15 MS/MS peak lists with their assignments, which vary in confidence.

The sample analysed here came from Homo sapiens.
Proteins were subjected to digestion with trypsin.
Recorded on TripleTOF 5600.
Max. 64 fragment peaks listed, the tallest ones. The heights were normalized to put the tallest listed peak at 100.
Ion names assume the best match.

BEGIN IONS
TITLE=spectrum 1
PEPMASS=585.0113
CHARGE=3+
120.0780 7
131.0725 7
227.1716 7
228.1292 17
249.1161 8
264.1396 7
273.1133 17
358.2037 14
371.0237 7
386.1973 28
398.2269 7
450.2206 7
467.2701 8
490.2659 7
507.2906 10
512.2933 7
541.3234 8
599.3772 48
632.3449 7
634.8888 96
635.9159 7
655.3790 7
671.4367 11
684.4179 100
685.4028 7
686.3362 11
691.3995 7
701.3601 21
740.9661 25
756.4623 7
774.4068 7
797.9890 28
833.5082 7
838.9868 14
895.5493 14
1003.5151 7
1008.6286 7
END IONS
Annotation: 671.4367: y5 | 599.3772: y11^2+ | 634.8888: y12^2+ +A | 684.4179: y13^2+ +V | 740.9661: y14^2+ +L | 797.9890: y15^2+ +N | 833.5082: y16^2+ +A | 386.1973: b4 | 541.3234: y4-17 | 895.5493: y8-17 | 1008.6286: y9-17 | 467.2701: b5-18
Candidate peptides: {"SANLVAATLGAILNRLR": "90%"}
Calculated monoisotopic mass: 1752.0370 Da | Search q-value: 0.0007

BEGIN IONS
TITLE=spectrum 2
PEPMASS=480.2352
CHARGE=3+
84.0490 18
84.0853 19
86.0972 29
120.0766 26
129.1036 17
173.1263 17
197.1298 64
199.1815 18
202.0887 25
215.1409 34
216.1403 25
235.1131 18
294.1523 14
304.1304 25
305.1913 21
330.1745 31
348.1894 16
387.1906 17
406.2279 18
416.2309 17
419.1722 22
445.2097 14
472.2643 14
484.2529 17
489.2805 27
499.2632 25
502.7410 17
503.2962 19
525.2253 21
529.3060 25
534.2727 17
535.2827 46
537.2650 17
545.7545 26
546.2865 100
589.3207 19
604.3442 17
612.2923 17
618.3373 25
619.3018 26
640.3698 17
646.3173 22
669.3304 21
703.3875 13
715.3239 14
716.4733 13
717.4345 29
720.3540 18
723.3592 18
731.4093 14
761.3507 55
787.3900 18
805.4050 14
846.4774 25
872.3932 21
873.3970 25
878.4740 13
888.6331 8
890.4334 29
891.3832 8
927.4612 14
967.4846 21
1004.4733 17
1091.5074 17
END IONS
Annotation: 890.4334: b7 | 1004.4733: b8 +N | 502.7410: b8^2+ | 1091.5074: b9 +S | 330.1745: y3-18 | 86.0972: imm L/I
Candidate peptides: {"KFWDLEANSNSK": "70%", "other": "30%"}

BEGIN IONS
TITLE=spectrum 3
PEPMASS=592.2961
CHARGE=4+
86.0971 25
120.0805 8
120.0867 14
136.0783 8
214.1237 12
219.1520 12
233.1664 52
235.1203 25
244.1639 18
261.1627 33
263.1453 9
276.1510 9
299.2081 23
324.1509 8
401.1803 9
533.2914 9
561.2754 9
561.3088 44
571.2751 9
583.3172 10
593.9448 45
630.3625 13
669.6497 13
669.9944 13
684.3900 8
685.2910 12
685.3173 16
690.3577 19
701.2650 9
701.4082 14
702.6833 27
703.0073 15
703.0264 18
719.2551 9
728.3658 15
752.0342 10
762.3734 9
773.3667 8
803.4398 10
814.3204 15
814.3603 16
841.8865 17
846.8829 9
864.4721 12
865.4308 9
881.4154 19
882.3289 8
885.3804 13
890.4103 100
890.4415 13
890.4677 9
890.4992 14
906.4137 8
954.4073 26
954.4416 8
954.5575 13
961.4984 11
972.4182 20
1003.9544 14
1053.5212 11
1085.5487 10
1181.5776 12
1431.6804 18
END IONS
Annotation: 1085.5487: y8 | 1431.6804: y11 +C(cam)GE | 773.3667: y12^2+ +N | 841.8865: y13^2+ +H | 890.4103: y14^2+ +P | 593.9448: y14^3+ | 1003.9544: y17^2+ +GGI | 669.6497: y17^3+ | 1053.5212: y18^2+ +V | 702.6833: y18^3+ | 261.1627: b2 +IF | 881.4154: y14-18^2+ | 233.1664: a2 | 86.0971: imm L/I | 120.0805: imm F | 136.0783: imm Y
Candidate peptides: {"IFVGGIPHNC(cam)GETELREYFK": "90%"}
Calculated monoisotopic mass: 2365.1525 Da | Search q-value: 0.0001

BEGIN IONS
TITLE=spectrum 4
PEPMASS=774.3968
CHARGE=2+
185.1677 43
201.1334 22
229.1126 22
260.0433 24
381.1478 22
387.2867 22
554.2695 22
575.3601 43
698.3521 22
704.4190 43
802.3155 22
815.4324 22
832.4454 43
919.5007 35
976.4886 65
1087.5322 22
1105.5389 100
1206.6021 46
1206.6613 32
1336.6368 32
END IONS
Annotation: 575.3601: y5 | 832.4454: y7 +QE | 919.5007: y8 +S | 976.4886: y9 +G | 1105.5389: y10 +E | 1206.6021: y11 +T | 815.4324: y7-17 | 1087.5322: y10-18 | 185.1677: a2
Candidate peptides: {"VLETEGSQESTVIR": "90%"}
Calculated monoisotopic mass: 1546.7839 Da | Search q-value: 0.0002

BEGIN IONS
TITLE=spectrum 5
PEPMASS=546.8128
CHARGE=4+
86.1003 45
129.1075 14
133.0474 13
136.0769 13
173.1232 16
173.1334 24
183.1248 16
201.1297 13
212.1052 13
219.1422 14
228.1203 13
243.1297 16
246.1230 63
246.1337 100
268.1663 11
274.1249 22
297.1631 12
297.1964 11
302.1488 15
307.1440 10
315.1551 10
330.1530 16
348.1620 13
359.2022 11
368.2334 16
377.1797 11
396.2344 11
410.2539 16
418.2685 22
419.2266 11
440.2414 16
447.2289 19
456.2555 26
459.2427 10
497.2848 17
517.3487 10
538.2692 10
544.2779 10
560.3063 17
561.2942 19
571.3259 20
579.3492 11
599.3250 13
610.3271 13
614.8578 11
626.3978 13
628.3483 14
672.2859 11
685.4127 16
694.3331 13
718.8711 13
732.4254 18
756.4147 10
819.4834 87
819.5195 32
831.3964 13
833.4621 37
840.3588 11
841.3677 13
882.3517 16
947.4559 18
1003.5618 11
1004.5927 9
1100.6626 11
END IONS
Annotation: 418.2685: y4 | 732.4254: y7 +NTV | 833.4621: y8 +T | 1003.5618: y10 +GL | 614.8578: y13^2+ +AGP | 756.4147: b9 | 440.2414: b5-18
Candidate peptides: {"LSGTVGVAAVTAGPGLTNTVTAVK": "90%"}
Calculated monoisotopic mass: 2183.2161 Da | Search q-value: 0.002

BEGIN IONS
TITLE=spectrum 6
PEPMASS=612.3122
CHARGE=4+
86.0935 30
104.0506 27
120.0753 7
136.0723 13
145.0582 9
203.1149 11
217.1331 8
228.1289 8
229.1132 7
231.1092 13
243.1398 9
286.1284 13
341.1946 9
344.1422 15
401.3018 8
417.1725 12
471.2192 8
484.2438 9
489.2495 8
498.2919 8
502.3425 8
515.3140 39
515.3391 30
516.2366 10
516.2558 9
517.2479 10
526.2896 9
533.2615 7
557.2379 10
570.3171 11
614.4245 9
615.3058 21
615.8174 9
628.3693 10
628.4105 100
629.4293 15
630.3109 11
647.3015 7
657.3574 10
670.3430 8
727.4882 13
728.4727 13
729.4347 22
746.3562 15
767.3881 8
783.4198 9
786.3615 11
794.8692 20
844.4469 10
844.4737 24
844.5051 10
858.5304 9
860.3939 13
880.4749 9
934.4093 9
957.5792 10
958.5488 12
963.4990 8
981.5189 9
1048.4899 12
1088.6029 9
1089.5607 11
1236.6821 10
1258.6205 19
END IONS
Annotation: 515.3391: y4 | 628.4105: y5 +L | 727.4882: y6 +V | 858.5304: y7 +M | 1236.6821: y10 +TYN | 145.0582: b2 +GS | 794.8692: b15^2+ | 860.3939: b16^2+ +M | 844.4469: y14-17^2+ | 786.3615: b15-17^2+ | 86.0935: imm L/I | 104.0506: imm M
Candidate peptides: {"GSADPLNSAFHLTYNMVLNLLR": "90%"}
Calculated monoisotopic mass: 2445.2475 Da | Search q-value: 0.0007

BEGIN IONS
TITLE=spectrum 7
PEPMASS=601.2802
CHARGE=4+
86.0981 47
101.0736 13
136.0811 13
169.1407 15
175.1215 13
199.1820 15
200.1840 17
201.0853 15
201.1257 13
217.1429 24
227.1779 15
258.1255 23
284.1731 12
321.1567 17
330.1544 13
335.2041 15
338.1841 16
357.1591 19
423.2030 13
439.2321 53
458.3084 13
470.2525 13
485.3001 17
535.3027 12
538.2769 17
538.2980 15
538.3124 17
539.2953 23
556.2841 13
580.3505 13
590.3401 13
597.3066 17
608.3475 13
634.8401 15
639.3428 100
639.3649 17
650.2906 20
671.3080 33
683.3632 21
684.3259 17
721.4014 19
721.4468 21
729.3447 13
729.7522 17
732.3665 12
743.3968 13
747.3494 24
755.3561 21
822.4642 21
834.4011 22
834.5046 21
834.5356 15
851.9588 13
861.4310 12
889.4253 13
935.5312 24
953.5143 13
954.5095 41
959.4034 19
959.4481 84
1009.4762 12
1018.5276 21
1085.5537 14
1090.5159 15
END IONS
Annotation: 175.1215: y1 +R | 338.1841: y2 +Y | 439.2321: y3 +T | 538.2980: y4 +V | 639.3428: y5 +T | 953.5143: y8 +SNI | 227.1779: b2 +LI | 321.1567: y2-17 | 538.2769: b5-18 | 199.1820: a2 | 86.0981: imm L/I
Candidate peptides: {"LIEAEDNMNC(cam)QMSNITVTYR": "90%"}
Calculated monoisotopic mass: 2401.0712 Da | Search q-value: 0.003

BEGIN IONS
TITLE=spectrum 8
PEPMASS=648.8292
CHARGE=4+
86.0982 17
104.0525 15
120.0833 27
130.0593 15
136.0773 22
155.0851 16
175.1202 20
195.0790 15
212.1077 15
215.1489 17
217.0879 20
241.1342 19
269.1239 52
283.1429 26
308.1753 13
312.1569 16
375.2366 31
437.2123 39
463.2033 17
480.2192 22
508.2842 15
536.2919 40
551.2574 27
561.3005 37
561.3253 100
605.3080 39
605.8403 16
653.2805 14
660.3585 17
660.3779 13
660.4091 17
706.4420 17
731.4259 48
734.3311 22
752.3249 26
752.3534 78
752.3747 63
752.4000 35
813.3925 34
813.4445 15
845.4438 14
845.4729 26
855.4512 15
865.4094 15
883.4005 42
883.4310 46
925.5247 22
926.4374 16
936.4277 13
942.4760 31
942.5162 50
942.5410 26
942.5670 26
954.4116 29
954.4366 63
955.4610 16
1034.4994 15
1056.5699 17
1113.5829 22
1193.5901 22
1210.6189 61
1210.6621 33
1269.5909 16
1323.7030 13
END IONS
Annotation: 175.1202: y1 +R | 375.2366: y3 +TV | 561.3253: y4 +W | 660.3779: y5 +V | 731.4259: y6 +A | 845.4729: y7 +N | 942.5162: y8 +P | 1056.5699: y9 +N | 1113.5829: y10 +G | 1210.6189: y11 +P | 1323.7030: y12 +L | 855.4512: y16^2+ | 308.1753: b3 +HGL | 437.2123: b4 +E | 536.2919: b5 +V | 312.1569: b6^2+ +S | 752.3534: b7 +E | 883.4005: b8 +M | 954.4366: b9 +A | 1269.5909: b12 +VSE | 1193.5901: y11-17 | 605.3080: b6-18 | 936.4277: b9-18 | 865.4094: b17-18^2+ | 926.4374: a9 | 269.1239: int PGN | 283.1429: int PNA | 480.2192: int PGNPN | 551.2574: int PGNPNA | 86.0982: imm L/I | 104.0525: imm M
Candidate peptides: {"HGLEVSEMAVSELPGNPNAVWTVR": "99%"}
Calculated monoisotopic mass: 2591.2802 Da | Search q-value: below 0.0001

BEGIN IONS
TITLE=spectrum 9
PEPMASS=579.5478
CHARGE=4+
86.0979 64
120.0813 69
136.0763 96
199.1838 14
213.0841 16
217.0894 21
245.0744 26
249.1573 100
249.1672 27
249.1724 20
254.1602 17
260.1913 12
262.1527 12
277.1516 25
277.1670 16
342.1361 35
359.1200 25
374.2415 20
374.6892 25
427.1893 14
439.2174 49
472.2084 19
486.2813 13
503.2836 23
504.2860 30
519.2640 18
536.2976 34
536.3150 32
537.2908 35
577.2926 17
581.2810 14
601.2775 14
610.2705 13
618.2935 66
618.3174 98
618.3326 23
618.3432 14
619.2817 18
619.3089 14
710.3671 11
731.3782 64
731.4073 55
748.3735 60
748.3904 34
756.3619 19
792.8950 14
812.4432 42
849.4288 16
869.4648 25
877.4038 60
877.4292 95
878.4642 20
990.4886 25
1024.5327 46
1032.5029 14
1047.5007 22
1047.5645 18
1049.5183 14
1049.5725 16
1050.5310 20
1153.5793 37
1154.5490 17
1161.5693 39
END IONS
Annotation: 374.2415: y3 +NLK | 503.2836: y4 +E | 618.3174: y5 +D | 731.4073: y6 +I | 878.4642: y7 +F | 1049.5183: y9 +GN | 277.1516: b2 +YL | 812.4432: b7 | 1024.5327: b9 +PD | 1153.5793: b10 +E | 577.2926: b10^2+ | 792.8950: b14^2+ | 849.4288: b15^2+ +I | 601.2775: y5-17 | 1032.5029: y9-17 | 710.3671: b13-18^2+ | 249.1573: a2 | 254.1602: int PR | 359.1200: int DEN | 472.2084: int IDEN | 536.2976: int PRPAN | 86.0979: imm L/I | 120.0813: imm F | 136.0763: imm Y
Candidate peptides: {"YLPRPANPDEIGNFIDENLK": "99%"}
Calculated monoisotopic mass: 2314.1594 Da | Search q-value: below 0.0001

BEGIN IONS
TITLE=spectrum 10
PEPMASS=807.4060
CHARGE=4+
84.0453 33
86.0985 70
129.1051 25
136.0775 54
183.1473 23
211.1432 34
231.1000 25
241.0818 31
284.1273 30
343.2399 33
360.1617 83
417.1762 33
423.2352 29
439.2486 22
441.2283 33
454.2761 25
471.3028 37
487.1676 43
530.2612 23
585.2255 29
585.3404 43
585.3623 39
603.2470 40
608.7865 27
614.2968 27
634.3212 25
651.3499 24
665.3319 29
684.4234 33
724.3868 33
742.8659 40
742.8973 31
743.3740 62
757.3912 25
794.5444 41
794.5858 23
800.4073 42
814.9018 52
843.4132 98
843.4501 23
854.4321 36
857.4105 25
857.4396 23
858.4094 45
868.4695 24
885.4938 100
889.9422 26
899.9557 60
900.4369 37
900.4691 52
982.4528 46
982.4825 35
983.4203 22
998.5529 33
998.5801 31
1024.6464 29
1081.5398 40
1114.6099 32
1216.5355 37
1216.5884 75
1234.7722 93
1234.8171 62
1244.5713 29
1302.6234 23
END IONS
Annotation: 471.3028: y4 | 585.3404: y5 +N | 684.4234: y6 +V | 885.4938: y8 +SN | 998.5801: y9 +L | 742.8659: y13^2+ | 814.9018: y15^2+ +GS | 843.4132: y16^2+ +G | 899.9557: y17^2+ +I | 800.4073: b6 | 857.4105: b7 +G | 1216.5884: b10 +PFD | 608.7865: b10^2+ | 665.3319: b11^2+ +L | 454.2761: y4-17 | 868.4695: y8-17 | 417.1762: int GPFD | 84.0453: imm E-18 | 86.0985: imm L/I | 743.3740: y13^2+ isotope
Candidate peptides: {"KNIEEWGPFDLVIGGSPC(cam)NDLSNVNPARK": "90%"}
Calculated monoisotopic mass: 3225.5877 Da | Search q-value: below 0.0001

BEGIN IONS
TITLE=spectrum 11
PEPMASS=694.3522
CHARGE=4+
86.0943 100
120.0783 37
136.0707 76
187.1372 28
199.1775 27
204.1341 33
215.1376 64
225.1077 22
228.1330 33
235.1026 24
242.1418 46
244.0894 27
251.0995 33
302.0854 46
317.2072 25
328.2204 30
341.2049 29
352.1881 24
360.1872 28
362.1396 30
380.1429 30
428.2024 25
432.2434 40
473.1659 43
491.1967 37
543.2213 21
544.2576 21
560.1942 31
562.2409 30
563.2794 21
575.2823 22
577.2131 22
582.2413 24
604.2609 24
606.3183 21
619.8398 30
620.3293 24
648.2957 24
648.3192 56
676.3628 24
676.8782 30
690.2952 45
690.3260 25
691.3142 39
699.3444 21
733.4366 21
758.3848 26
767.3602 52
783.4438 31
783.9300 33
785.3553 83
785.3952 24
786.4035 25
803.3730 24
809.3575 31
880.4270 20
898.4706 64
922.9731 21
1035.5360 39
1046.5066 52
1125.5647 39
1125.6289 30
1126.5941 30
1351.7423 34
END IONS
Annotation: 204.1341: y2 +GK | 432.2434: y4 +DL | 648.3192: y6 +SE | 898.4706: y8 +LH | 619.8398: y11^2+ +INI | 1351.7423: y12 +L | 783.4438: y14^2+ +TL | 544.2576: y5-17 | 767.3602: y7-18 | 785.3952: b7-18 | 328.2204: int TLL | 380.1429: int DYT | 86.0943: imm L/I | 120.0783: imm F
Candidate peptides: {"LQADDFLQDYTLLINILHSEDLGK": "90%"}
Calculated monoisotopic mass: 2773.4174 Da | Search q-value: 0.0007

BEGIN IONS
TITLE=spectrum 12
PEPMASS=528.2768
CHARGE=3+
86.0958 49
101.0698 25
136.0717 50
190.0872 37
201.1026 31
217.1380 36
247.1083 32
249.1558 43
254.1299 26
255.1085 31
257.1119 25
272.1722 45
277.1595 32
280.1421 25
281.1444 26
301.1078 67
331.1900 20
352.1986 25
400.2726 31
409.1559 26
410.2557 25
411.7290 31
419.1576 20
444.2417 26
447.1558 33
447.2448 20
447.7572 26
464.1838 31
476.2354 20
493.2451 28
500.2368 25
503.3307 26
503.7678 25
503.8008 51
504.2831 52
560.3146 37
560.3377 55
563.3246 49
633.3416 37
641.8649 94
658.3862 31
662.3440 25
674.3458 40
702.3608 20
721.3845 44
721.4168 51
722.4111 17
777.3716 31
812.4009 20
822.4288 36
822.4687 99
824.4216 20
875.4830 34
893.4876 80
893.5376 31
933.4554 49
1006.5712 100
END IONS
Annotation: 272.1722: y2 +PR | 400.2726: y3 +K | 563.3246: y4 +Y | 411.7290: y7^2+ +TGT | 893.4876: y8 +A | 447.2448: y8^2+ | 1006.5712: y9 +L | 560.3377: y10^2+ +I | 641.8649: y11^2+ +Y | 464.1838: b4 | 352.1986: y6-18^2+ | 875.4830: y8-18 | 633.3416: y11-17^2+ | 447.1558: b4-17 | 86.0958: imm L/I | 101.0698: imm Q
Candidate peptides: {"DGQYILATGTYKPR": "99%"}
Calculated monoisotopic mass: 1581.8151 Da | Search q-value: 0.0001

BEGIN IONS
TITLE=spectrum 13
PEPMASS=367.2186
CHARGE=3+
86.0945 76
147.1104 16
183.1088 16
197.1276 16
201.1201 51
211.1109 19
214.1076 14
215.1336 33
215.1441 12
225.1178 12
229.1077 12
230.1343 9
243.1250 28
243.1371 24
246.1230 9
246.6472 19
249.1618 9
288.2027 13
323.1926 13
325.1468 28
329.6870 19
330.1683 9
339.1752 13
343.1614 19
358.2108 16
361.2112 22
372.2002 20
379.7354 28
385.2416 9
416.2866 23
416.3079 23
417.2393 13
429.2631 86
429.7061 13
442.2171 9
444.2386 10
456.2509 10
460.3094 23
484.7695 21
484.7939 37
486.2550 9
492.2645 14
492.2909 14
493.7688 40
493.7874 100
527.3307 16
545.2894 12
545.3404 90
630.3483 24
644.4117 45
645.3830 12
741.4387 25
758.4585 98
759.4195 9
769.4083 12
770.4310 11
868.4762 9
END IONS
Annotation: 147.1104: y1 +K | 545.3404: y4 +ELR | 644.4117: y5 +V | 758.4585: y6 +N | 379.7354: y6^2+ | 429.2631: y7^2+ +V | 493.7874: y8^2+ +E | 243.1371: b2 +IE | 456.2509: b4 +VN | 527.3307: y4-18 | 741.4387: y6-17 | 361.2112: precursor-18^3+ | 343.1614: int EVN | 86.0945: imm L/I
Candidate peptides: {"IEVNVELRK": "99%"}
Calculated monoisotopic mass: 1098.6397 Da | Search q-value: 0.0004

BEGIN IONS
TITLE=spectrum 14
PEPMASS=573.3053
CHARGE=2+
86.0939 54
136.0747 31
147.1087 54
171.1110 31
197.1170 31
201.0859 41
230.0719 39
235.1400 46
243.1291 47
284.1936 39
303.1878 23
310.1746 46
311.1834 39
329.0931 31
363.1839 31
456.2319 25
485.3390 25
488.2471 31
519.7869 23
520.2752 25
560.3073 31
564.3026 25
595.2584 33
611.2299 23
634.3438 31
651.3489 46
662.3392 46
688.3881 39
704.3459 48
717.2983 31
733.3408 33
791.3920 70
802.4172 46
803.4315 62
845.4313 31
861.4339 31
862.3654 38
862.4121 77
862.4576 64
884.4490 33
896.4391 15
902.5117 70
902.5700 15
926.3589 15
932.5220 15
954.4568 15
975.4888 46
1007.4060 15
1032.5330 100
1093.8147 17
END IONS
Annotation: 147.1087: y1 +K | 363.1839: y3 +SE | 662.3392: y6 +GLE | 862.4121: y8 +AE | 975.4888: y9 +L | 488.2471: y9^2+ | 171.1110: b2 +IG | 284.1936: b3 +L | 564.3026: precursor-18^2+ | 86.0939: imm L/I
Candidate peptides: {"IGLAEGLESEK": "99%"}
Calculated monoisotopic mass: 1144.5976 Da | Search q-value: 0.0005

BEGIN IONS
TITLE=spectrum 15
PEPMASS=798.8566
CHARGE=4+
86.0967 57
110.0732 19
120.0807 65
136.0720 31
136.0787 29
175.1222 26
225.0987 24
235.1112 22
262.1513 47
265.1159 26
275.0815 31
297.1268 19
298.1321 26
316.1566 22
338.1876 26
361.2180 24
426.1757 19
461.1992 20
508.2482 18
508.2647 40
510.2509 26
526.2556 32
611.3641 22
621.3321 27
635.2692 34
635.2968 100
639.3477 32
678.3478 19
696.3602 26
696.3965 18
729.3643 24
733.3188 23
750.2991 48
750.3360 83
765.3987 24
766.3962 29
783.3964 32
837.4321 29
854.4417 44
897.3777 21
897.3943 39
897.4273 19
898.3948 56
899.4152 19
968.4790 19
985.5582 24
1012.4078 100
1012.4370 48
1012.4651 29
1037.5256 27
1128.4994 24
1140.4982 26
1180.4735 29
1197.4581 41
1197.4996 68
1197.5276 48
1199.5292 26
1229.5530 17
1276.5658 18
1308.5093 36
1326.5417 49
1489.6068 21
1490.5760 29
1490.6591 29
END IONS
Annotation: 175.1222: y1 +R | 262.1513: y2 +S | 361.2180: y3 +V | 635.2968: y5 +C(cam)N | 897.3943: y7 +FD | 1012.4078: y8 +D | 1197.4996: y10 +GQ | 1326.5417: y11 +E | 1489.6068: y12 +Y | 225.0987: b2 +HS | 338.1876: b3 +L | 526.2556: b5 +ST | 639.3477: b6 +L | 696.3602: b7 +G | 783.3964: b8 +S | 854.4417: b9 +A | 968.4790: b10 +N | 1128.4994: b11 +C(cam) | 1180.4735: y10-17 | 1308.5093: y11-18 | 508.2482: b5-18 | 621.3321: b6-18 | 678.3478: b7-18 | 765.3987: b8-18 | 275.0815: int NC(cam) | 86.0967: imm L/I | 110.0732: imm H | 120.0807: imm F
Candidate peptides: {"HSLSTLGSANC(cam)FLDSLYEGQDFDC(cam)NVSR": "99%"}
Calculated monoisotopic mass: 3191.3924 Da | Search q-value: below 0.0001